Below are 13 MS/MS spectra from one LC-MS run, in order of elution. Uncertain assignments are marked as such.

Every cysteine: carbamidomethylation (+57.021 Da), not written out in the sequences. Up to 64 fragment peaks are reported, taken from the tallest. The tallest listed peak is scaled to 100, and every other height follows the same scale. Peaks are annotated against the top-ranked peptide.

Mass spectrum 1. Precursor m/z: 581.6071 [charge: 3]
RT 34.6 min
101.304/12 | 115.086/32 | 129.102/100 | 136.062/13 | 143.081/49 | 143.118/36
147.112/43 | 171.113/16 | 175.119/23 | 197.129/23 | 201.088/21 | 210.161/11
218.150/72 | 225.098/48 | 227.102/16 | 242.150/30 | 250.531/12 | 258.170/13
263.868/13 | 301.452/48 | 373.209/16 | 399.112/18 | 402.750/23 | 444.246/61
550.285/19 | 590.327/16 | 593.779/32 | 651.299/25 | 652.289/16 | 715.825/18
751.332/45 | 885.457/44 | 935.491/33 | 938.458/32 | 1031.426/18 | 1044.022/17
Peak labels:
- a2, 115.086
- y1-H2O, 129.102
- b2, 143.081
- internal AV-CO, 143.118
- y1, 147.112
- internal AV, 171.113
- internal AE, 201.088
- y2, 218.150
- internal EP, 227.102
- b3, 242.150
- y4, 444.246
- y11 2+, 593.779
- y12 2+, 651.299
- y13 2+, 715.825
- y14 2+, 751.332
- y8, 885.457
Candidates:
1. AAVAEDGDEPKSEPEAK [near certain, 99%]
Modified residues: none; Molecular formula: C72H115N19O31; Theoretical neutral mass: 1741.8006 Da; From protein: DNA repair nuclease/redox regulator APEX1 (APEX1, A0A8D0YHX9); Order not fixed by the main ion series: G7-E9, P10-E13, P14-E15

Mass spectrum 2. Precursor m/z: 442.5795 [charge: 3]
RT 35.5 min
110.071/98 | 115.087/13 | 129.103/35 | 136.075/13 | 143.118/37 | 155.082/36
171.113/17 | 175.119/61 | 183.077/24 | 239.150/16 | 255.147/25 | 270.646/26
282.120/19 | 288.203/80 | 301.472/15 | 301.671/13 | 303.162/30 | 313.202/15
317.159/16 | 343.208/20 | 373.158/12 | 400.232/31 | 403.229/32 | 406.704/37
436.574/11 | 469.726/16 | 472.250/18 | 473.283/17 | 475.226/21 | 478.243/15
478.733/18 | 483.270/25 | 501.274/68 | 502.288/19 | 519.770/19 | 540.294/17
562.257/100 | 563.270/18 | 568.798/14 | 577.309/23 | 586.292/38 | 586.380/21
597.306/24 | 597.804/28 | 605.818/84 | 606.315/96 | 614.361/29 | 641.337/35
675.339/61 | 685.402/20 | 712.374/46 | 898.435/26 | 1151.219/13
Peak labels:
- imm(H), 110.071
- y1, 175.119
- y4 2+, 270.646
- y2, 288.203
- b7 2+, 343.208
- b4, 400.232
- y3, 403.229
- precursor-H2O 3+, 436.574
- a5, 473.283
- b5-H2O, 483.270
- b5, 501.274
- b10 2+, 519.770
- y4, 540.294
- b6, 614.361
- y5, 641.337
- b7, 685.402
- y6, 712.374
Candidates:
1. RTAATIATHDLR [near certain, 99%]
Modified residues: none; Molecular formula: C55H96N20O18; Theoretical neutral mass: 1324.7211 Da; Order not fixed by the main ion series: R1-A4

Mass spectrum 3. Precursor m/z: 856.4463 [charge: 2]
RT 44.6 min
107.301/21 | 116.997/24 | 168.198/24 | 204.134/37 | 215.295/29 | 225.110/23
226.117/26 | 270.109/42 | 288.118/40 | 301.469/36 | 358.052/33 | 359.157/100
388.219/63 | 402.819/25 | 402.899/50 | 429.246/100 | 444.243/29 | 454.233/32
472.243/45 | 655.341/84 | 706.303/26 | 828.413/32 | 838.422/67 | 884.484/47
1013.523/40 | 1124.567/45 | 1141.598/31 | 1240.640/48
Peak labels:
- y2, 204.134
- internal PQ, 226.117
- b3-H2O, 270.109
- b3, 288.118
- b4, 359.157
- y4, 429.246
- a5, 444.243
- b5-H2O, 454.233
- b5, 472.243
- y6, 655.341
- b8, 828.413
- y8, 884.484
- y9, 1013.523
- y10-NH3, 1124.567
- y10, 1141.598
- y11, 1240.640
Candidates:
1. ASEALVQETKPEPQGK [near certain, 99%]
Modified residues: none; Molecular formula: C73H122N20O27; Theoretical neutral mass: 1710.8788 Da; Order not fixed by the main ion series: A1-E3, T9-K10, P11-E12, P13-Q14, G15-K16

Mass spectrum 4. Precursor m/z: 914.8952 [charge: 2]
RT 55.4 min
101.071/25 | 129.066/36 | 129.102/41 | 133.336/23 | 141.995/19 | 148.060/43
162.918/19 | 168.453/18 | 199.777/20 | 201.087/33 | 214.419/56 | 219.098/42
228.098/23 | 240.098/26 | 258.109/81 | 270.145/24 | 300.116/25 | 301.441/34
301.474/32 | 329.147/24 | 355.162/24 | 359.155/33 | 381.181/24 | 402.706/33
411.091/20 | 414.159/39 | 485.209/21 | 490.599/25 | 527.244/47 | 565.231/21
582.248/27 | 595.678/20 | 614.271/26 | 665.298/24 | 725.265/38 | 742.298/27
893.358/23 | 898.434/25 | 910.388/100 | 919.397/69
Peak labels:
- a2, 101.071
- b2, 129.066
- y1, 148.060
- y2-H2O, 201.087
- y2, 219.098
- b3-H2O, 240.098
- b3, 258.109
- internal PAT, 270.145
- internal PSD, 300.116
- b4, 329.147
- internal GEAP, 355.162
- internal TEQ, 359.155
- internal PSDN, 414.159
- internal PATEQ, 527.244
- internal PSDNPA, 582.248
- b8-NH3, 725.265
- b8, 742.298
- b10-NH3, 893.358
- b10, 910.388
- y9, 919.397
Candidates:
1. AGEAPSDNPAPATEQSSAE [very likely, 90%]
Modified residues: none; Molecular formula: C73H113N21O34; Theoretical neutral mass: 1827.7759 Da; Order not fixed by the main ion series: A1-G2, P5-N8, P9-A10, P11-S17

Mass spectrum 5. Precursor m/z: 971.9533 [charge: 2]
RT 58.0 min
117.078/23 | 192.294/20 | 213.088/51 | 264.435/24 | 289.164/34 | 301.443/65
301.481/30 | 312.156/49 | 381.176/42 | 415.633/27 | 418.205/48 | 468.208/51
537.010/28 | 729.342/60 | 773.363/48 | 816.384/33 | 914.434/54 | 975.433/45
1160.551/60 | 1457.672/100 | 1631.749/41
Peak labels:
- b2, 213.088
- y2, 289.164
- b3, 312.156
- b4-H2O, 381.176
- y3, 418.205
- b5-H2O, 468.208
- y13 2+, 729.342
- y15 2+, 816.384
- y17 2+, 914.434
- y8, 975.433
- y10, 1160.551
- y13, 1457.672
- y15, 1631.749
Candidates:
1. DPVSSPAEGKEELADENR [very likely, 90%]
Modified residues: none; Molecular formula: C79H127N23O34; Theoretical neutral mass: 1941.8916 Da; Order not fixed by the main ion series: P6-E8, G9-K10, E11-D15, N17-R18

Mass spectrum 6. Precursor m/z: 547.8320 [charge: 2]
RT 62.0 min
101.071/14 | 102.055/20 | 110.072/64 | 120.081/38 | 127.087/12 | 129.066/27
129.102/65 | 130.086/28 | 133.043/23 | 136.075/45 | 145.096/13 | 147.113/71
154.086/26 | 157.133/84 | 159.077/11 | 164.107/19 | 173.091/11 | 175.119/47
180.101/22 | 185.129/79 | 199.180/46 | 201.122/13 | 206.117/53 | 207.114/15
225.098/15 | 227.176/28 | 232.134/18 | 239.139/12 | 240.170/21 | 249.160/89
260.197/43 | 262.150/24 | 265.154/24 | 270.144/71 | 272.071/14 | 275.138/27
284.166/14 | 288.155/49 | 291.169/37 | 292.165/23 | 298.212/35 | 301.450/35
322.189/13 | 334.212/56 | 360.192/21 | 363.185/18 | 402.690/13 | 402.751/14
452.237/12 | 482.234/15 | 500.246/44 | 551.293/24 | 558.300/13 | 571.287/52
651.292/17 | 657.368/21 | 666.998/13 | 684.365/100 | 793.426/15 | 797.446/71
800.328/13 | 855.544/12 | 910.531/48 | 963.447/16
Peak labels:
- imm(E), 102.055
- imm(H), 110.072
- y1-H2O, 129.102
- y1-NH3, 130.086
- y1, 147.113
- a2, 157.133
- b2, 185.129
- b3, 298.212
- internal LAH, 322.189
- y3, 363.185
- y4-H2O, 482.234
- y4, 500.246
- y5, 571.287
- y6, 684.365
- y7, 797.446
- y8, 910.531
Candidates:
1. ALIILAHSEK [near certain, 99%]
Modified residues: none; Molecular formula: C50H87N13O14; Theoretical neutral mass: 1093.6495 Da; Order not fixed by the main ion series: A1-L2, S8-E9

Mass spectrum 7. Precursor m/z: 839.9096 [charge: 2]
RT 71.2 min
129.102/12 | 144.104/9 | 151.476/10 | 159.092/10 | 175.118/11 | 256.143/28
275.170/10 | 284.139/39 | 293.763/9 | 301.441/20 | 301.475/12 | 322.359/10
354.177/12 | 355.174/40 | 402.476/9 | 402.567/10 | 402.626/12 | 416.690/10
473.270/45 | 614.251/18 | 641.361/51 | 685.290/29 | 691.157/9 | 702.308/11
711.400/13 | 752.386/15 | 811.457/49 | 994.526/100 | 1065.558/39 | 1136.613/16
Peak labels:
- y1-H2O, 129.102
- imm(W), 159.092
- internal PW-CO, 256.143
- y3, 275.170
- internal PW, 284.139
- internal PQQ, 354.177
- internal PWA, 355.174
- y5, 473.270
- b6, 614.251
- y7, 641.361
- b7, 685.290
- y8-NH3, 752.386
- y10, 994.526
- y11, 1065.558
- y12, 1136.613
Candidates:
1. GSDPWAAPQQPAPTAGK [very likely, 90%]
Modified residues: none; Molecular formula: C74H111N21O24; Theoretical neutral mass: 1677.8111 Da; Order not fixed by the main ion series: G1-W5, P8-Q10, P11-A12, P13-T14, A15-K17

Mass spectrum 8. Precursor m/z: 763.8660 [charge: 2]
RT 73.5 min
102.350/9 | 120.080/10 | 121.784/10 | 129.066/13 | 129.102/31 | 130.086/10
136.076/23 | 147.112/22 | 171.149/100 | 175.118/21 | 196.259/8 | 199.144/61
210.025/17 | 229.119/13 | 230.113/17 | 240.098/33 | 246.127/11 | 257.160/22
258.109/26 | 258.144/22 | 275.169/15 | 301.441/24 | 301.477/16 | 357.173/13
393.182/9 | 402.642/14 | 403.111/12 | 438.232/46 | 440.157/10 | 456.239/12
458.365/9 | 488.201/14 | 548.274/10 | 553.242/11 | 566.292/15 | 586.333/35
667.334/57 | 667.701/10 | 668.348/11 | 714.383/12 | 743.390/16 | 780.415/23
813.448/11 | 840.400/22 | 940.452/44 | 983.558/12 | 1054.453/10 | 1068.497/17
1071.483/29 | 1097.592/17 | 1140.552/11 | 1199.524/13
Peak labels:
- y1-H2O, 129.102
- y1-NH3, 130.086
- imm(Y), 136.076
- y1, 147.112
- a2, 171.149
- b2, 199.144
- internal VE, 229.119
- internal TQ, 230.113
- internal EQ-H2O, 240.098
- y2-H2O, 257.160
- internal EQ, 258.109
- y2-NH3, 258.144
- y2, 275.169
- internal VEQ, 357.173
- y3, 438.232
- b4, 456.239
- y4, 566.292
- y5, 667.334
- y6, 780.415
- y7, 940.452
- y8-NH3, 1054.453
- y8, 1071.483
- y9, 1199.524
Candidates:
1. VVEQMCITQYQK [very likely, 90%]
Modified residues: only the fixed ones; Molecular formula: C65H107N17O21S2; Theoretical neutral mass: 1525.7269 Da; Order not fixed by the main ion series: none

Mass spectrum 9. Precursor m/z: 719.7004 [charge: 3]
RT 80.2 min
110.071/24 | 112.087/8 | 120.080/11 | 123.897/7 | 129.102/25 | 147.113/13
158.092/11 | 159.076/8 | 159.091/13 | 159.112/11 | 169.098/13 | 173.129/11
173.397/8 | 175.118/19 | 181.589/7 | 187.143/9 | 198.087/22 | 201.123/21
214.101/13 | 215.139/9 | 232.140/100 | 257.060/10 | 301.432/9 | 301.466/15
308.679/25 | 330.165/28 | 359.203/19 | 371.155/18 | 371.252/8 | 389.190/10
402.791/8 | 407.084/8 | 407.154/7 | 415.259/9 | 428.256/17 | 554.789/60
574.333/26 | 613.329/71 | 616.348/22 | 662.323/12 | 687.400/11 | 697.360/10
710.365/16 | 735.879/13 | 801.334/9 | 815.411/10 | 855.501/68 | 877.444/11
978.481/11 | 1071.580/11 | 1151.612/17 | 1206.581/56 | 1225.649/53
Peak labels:
- imm(R-NH3), 112.087
- y1-NH3, 158.092
- imm(W), 159.091
- a2, 173.129
- y1, 175.118
- b2, 201.123
- y3, 359.203
- internal PGSE, 371.155
- y8 2+, 428.256
- y5, 574.333
- y12 2+, 613.329
- y15 2+, 735.879
- y8, 855.501
- y10, 1071.580
- y12, 1225.649
Candidates:
1. LSVGSGWSGTPGSEPALSKPSR [very likely, 90%]
Modified residues: none; Molecular formula: C93H149N27O32; Theoretical neutral mass: 2156.0862 Da; Order not fixed by the main ion series: L1-S2, V3-W7, S8-T10, P11-G12, S13-E14, P15-L17, S18-K19, P20-S21

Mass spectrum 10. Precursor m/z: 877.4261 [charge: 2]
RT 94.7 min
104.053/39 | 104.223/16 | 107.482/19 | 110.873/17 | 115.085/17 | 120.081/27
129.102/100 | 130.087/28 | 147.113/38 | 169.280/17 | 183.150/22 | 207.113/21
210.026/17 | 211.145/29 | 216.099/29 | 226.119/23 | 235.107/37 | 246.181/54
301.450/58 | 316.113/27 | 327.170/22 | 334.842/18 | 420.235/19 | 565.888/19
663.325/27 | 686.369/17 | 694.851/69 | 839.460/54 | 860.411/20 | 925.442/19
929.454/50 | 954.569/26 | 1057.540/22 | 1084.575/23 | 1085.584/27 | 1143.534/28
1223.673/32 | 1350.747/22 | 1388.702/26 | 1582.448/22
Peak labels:
- imm(M), 104.053
- imm(F), 120.081
- y1-H2O, 129.102
- y1-NH3, 130.087
- y1, 147.113
- a2, 207.113
- b2, 235.107
- y2, 246.181
- y6, 686.369
- y13 2+, 694.851
- y9, 929.454
- y10, 1057.540
- y13, 1388.702
Candidates:
1. FSMPSFKGEGPEVDVK [very likely, 90%]
Modified residues: none; Molecular formula: C79H120N18O25S; Theoretical neutral mass: 1752.8393 Da; Order not fixed by the main ion series: F1-S2, P4-F6, G8-G10, P11-D14

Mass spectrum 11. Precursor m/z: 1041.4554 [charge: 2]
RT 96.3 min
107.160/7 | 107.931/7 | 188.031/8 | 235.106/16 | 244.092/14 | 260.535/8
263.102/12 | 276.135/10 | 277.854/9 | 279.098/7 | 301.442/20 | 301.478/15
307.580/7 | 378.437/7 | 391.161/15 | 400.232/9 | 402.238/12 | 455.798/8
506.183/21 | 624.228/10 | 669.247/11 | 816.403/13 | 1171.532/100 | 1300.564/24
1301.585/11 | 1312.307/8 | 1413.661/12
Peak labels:
- a2, 235.106
- internal QD, 244.092
- b2, 263.102
- internal FQ, 276.135
- internal DY, 279.098
- b3, 391.161
- y3, 400.232
- b4, 506.183
- b5, 669.247
- y8, 816.403
- y11, 1171.532
- y12, 1300.564
- y13, 1413.661
Candidates:
1. DFQDYIEPEEGSQGSPQR [very likely, 90%]
Modified residues: none; Molecular formula: C88H128N24O35; Theoretical neutral mass: 2080.8974 Da; From protein: Dynein light intermediate chain (DYNC1LI2, A0A8D0X6Z5); Order not fixed by the main ion series: D1-F2, P8-E10, G11-S15, P16-R18

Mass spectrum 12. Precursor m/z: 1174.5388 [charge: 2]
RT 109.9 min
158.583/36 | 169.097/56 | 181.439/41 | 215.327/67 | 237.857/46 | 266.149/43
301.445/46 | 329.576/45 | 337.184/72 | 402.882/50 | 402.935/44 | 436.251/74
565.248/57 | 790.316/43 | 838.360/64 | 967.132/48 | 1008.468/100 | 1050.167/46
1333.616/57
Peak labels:
- b2, 169.097
- b4-H2O, 337.184
- b5-H2O, 436.251
- y5, 565.248
- y7, 838.360
- y9, 1008.468
- y12, 1333.616
Candidates:
1. APVSVACGGESPLDGICLSESDK [toss-up, 60%]

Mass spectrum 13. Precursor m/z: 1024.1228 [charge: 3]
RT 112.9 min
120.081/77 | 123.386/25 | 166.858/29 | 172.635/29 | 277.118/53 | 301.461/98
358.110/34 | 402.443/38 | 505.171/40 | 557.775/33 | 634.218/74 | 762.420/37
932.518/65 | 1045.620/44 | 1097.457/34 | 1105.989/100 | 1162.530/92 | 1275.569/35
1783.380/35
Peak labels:
- imm(F), 120.081
- internal FE, 277.118
- b3, 358.110
- b4, 505.171
- b5, 634.218
- y19 2+, 1105.989
- y20 2+, 1162.530
Candidates:
1. (pyro)-QMDFELLCQNGAREPVDNAENCHLAR [toss-up, 60%]

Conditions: The sample was obtained from Sus scrofa domesticus. Enzyme used for proteolysis: trypsin. Acquisition: HCD on Q Exactive HF.